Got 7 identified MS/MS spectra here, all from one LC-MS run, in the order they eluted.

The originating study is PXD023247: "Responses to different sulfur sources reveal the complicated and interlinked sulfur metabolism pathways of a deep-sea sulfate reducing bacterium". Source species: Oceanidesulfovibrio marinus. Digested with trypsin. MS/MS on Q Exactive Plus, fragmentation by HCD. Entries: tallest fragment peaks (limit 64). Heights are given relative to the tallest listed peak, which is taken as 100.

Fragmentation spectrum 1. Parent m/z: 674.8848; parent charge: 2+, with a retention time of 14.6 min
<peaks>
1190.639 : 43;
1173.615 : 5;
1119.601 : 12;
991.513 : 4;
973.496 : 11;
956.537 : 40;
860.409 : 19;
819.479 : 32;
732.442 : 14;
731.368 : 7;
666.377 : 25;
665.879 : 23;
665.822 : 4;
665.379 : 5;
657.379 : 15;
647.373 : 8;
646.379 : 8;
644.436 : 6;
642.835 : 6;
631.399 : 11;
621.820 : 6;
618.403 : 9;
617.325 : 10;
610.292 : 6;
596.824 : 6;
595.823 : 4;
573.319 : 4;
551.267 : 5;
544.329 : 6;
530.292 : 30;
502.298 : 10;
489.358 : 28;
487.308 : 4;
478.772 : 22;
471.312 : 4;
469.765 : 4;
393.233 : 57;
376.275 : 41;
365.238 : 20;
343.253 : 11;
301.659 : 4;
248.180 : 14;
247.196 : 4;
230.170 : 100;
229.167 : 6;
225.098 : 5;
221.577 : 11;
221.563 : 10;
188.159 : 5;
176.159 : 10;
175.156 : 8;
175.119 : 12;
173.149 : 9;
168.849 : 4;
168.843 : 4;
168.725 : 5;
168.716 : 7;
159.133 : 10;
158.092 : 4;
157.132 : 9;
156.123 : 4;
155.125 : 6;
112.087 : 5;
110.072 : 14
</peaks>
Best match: [TMT6plex]-YHSNELK[TMT6plex] [confident, 99%]
Calculated mass: 1347.7552 Da; Intensity explained: 61%; Cleavages seen: 6 of 6; Source protein: DNA-binding protein (DQK91_06515, A0A6P1ZJR2)
Interpreted peaks: y_1 376.275, y_2 489.358, y_3 618.403, y_4 732.442, y_5 819.479, y_6 956.537, y_6 2+ 478.772, b_1 393.233, b_2 530.292, b_3 617.325, b_4 731.368, b_5 860.409, b_6 973.496, y_6-H2O 2+ 469.765, a_1 365.238, a_2 502.298, p-H2O 2+ 665.879, p-NH3 2+ 666.377, internal HS 225.098, imm H 110.072, tag ion 230.170

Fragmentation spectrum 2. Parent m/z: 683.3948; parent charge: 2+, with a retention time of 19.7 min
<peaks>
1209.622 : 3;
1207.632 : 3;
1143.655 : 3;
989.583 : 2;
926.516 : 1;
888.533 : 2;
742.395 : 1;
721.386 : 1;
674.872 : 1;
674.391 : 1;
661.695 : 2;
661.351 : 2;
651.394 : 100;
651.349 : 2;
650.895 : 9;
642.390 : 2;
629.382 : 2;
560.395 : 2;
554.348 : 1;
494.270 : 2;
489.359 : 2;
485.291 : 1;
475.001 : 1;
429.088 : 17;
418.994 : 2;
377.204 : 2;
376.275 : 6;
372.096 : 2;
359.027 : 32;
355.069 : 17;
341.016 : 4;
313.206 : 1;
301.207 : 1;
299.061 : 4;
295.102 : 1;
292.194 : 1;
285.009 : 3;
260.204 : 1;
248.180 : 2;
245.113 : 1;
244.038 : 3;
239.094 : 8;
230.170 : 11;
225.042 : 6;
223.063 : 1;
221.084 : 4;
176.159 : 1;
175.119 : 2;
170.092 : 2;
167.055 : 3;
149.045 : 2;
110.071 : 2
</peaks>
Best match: [TMT6plex]-M[Oxidation]TAQEALK[TMT6plex] [probable, 90%]
Calculated mass: 1364.7739 Da; Intensity explained: 45%; Cleavages seen: 5 of 7
Interpreted peaks: y_1 376.275, y_2 489.359, y_3 560.395, y_6 888.533, y_7 989.583, b_1 377.204, b_3-CH4SO 485.291, b_5-CH4SO 742.395, b_7-CH4SO 926.516, p-CH4SO 2+ 651.394, p-H2O 2+ 674.391, tag ion 230.170

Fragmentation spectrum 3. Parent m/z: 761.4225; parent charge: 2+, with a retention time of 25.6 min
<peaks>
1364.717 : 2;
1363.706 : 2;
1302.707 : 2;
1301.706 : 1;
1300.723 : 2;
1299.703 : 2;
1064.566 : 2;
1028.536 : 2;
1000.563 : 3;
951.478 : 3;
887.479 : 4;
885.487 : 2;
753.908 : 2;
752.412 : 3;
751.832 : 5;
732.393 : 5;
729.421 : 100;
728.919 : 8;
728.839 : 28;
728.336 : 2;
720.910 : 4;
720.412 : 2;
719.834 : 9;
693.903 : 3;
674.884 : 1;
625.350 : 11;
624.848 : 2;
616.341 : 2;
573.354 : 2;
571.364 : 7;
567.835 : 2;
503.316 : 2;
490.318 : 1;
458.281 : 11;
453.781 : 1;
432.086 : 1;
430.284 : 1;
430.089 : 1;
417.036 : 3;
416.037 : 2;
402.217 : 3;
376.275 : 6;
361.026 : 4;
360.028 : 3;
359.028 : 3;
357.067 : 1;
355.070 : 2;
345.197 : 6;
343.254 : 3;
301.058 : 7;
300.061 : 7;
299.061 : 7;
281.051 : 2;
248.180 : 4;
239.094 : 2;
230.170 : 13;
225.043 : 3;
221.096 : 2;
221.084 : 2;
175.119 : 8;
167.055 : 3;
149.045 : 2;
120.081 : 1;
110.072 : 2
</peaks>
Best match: [TMT6plex]-DLIGQEM[Oxidation]NK[TMT6plex] [probable, 90%]
Calculated mass: 1520.8274 Da; Intensity explained: 48%; Cleavages seen: 6 of 8
Interpreted peaks: y_1 376.275, y_2 490.318, y_6 951.478, y_7 1064.566, b_1 345.197, b_2 458.281, b_3 571.364, b_6 885.487, y_3-CH4SO 573.354, y_6-CH4SO 887.479, y_7-CH4SO 1000.563, a_2 430.284, p-CH4SO 2+ 729.421, p-H2O 2+ 752.412, tag ion 230.170

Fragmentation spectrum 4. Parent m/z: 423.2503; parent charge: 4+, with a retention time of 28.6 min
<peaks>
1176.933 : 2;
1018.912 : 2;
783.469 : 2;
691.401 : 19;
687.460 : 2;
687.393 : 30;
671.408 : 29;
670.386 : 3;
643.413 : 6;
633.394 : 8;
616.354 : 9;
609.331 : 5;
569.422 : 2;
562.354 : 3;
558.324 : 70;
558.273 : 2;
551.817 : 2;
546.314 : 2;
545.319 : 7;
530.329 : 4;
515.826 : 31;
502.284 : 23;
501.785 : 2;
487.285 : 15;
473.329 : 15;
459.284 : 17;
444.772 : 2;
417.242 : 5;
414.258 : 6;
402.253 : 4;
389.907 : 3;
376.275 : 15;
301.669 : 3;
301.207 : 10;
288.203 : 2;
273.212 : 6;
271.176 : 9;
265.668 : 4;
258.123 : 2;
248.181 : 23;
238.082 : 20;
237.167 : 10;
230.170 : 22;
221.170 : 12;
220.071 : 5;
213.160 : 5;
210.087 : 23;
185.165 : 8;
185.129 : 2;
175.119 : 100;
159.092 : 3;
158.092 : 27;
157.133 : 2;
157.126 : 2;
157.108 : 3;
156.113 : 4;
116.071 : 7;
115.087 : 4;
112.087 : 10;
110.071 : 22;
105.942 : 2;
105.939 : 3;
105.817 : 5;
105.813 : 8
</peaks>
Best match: [TMT6plex]-WDK[TMT6plex]DVDPK[TMT6plex] [probable, 90%]
Calculated mass: 1688.9706 Da; Intensity explained: 14%; Cleavages seen: 5 of 7
Interpreted peaks: y_1 376.275, y_2 473.329, y_2 2+ 237.167, b_3 2+ 444.772, b_4 2+ 502.284, b_5 2+ 551.817, b_6 2+ 609.331, imm W 159.092, tag ion 230.170

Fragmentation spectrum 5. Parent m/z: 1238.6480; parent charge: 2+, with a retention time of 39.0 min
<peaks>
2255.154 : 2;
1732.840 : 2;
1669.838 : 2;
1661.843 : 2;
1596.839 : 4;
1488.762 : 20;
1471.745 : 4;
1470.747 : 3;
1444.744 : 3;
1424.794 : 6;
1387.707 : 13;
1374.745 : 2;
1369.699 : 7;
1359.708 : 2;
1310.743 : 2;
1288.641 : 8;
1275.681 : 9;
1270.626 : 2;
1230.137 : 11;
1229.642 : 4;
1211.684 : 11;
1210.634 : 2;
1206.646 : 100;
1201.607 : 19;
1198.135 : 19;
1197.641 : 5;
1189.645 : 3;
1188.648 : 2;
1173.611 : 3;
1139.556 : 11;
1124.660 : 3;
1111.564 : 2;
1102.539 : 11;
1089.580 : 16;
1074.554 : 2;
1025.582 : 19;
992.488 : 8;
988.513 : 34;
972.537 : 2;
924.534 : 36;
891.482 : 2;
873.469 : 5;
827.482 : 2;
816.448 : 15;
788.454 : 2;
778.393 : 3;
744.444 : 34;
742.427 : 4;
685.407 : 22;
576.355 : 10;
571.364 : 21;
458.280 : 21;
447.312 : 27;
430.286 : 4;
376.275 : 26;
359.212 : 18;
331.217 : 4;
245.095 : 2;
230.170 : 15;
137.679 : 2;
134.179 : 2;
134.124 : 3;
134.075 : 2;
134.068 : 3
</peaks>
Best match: [TMT6plex]-EVLNMGDNVSVTPM[Oxidation]PAEAK[TMT6plex] [confident, 99%]
Calculated mass: 2475.2755 Da; Intensity explained: 82%; Cleavages seen: 16 of 18; Source protein: Uncharacterized protein (DQK91_02315, A0A6P1ZLU3)
Interpreted peaks: y_1 376.275, y_2 447.312, y_3 576.355, y_5 744.444, y_6 891.482, y_8 1089.580, y_9 1188.648, y_10 1275.681, y_11 1374.745, b_1 359.212, b_2 458.280, b_3 571.364, b_4 685.407, b_5 816.448, b_6 873.469, b_8 1102.539, b_9 1201.607, b_10 1288.641, b_11 1387.707, b_12 1488.762, b_14 1732.840, y_6-CH4SO 827.482, y_7-CH4SO 924.534, y_8-CH4SO 1025.582, y_10-CH4SO 1211.684, y_11-CH4SO 1310.743, y_12-CH4SO 1424.794, y_14-CH4SO 1596.839, b_10-H2O 1270.626, b_11-H2O 1369.699, b_12-H2O 1470.747, a_1 331.217, a_2 430.286, a_5 788.454, a_9 1173.611, a_11 1359.708, p-CH4SO 2+ 1206.646, p-H2O 2+ 1229.642, p-NH3 2+ 1230.137, internal PM[Oxidation] 245.095, tag ion 230.170, y_9 13C 1189.645, b_12-H2O 13C 1471.745

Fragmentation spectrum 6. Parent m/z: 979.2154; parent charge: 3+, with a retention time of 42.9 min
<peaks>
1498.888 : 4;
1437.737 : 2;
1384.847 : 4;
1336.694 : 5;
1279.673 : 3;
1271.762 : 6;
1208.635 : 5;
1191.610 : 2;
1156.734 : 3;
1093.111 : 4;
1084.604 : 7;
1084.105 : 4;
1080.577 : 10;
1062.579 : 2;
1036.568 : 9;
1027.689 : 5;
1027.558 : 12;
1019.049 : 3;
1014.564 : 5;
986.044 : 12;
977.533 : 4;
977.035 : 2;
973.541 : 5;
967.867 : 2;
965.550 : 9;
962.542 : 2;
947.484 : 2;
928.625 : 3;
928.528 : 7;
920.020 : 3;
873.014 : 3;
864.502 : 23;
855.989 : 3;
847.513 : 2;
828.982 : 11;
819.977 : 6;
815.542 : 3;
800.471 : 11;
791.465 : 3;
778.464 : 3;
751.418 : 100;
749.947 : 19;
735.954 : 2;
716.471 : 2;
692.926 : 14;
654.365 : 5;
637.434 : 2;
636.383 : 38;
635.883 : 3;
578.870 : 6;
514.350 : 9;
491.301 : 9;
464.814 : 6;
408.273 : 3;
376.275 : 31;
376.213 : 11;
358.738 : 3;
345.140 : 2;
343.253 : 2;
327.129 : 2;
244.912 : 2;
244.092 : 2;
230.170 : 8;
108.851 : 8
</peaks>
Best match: [TMT6plex]-K[TMT6plex]EVLVEDLNTGAQDTLPYDK[TMT6plex] [confident, 99%]
Calculated mass: 2934.6159 Da; Intensity explained: 91%; Cleavages seen: 18 of 19
Interpreted peaks: y_1 376.275, y_2 491.301, y_3 654.365, y_4 751.418, y_4 2+ 376.213, y_5 864.502, y_6 965.550, y_7 1080.577, y_8 1208.635, y_9 1279.673, y_10 1336.694, y_11 1437.737, b_2 716.471, b_2 2+ 358.738, b_3 815.542, b_3 2+ 408.273, b_4 928.625, b_4 2+ 464.814, b_5 1027.689, b_5 2+ 514.350, b_6 1156.734, b_6 2+ 578.870, b_7 1271.762, b_7 2+ 636.383, b_8 1384.847, b_8 2+ 692.926, b_9 1498.888, b_9 2+ 749.947, b_10 2+ 800.471, b_11 2+ 828.982, b_13 2+ 928.528, b_14 2+ 986.044, b_15 2+ 1036.568, b_16 2+ 1093.111, y_8-NH3 1191.610, b_10-H2O 2+ 791.465, b_11-H2O 2+ 819.977, b_12-NH3 2+ 855.989, b_13-NH3 2+ 920.020, b_14-H2O 2+ 977.035, b_14-NH3 2+ 977.533, b_15-H2O 2+ 1027.558, b_16-H2O 2+ 1084.105, b_16-NH3 2+ 1084.604, p-NH3 3+ 973.541, internal QD 244.092, internal QDT-H2O 327.129, internal QDT 345.140, tag ion 230.170

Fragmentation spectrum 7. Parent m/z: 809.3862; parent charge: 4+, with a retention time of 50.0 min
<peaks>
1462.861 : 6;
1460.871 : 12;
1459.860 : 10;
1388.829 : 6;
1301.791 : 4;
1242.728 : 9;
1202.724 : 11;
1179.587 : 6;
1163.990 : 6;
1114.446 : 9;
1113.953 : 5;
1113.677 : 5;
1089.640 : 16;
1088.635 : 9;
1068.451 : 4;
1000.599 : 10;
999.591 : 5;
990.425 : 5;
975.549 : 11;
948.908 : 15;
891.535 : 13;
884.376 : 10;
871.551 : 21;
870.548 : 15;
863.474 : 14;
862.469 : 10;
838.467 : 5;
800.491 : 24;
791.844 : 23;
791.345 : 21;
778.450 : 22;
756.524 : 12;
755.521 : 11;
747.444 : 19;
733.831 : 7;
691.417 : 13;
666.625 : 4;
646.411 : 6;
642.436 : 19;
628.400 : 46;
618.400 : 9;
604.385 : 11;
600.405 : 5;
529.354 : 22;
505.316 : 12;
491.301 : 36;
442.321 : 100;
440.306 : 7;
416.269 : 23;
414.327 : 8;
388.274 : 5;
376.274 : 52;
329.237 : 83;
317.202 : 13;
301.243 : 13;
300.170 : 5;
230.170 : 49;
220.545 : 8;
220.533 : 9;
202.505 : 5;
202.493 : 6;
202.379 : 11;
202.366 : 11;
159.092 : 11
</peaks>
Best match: [TMT6plex]-DIGYNHSDMGFDWETC[Carbamidomethyl]SVISSIDK[TMT6plex] [probable, 90%]
Calculated mass: 3233.5051 Da; Intensity explained: 32%; Cleavages seen: 10 of 23; Source protein: S-adenosylmethionine synthase (metK, A0A6P1ZJX8)
Interpreted peaks: y_1 376.274, y_2 491.301, y_3 604.385, y_4 691.417, y_5 778.450, y_6 891.535, b_11 2+ 733.831, b_12 2+ 791.345, b_13 2+ 884.376, b_14 2+ 948.908, b_15-H2O 2+ 990.425, b_17-H2O 2+ 1113.953, b_17-NH3 2+ 1114.446, b_18-NH3 2+ 1163.990, a_1 317.202, imm W 159.092, tag ion 230.170, b_12 2+ 13C 791.844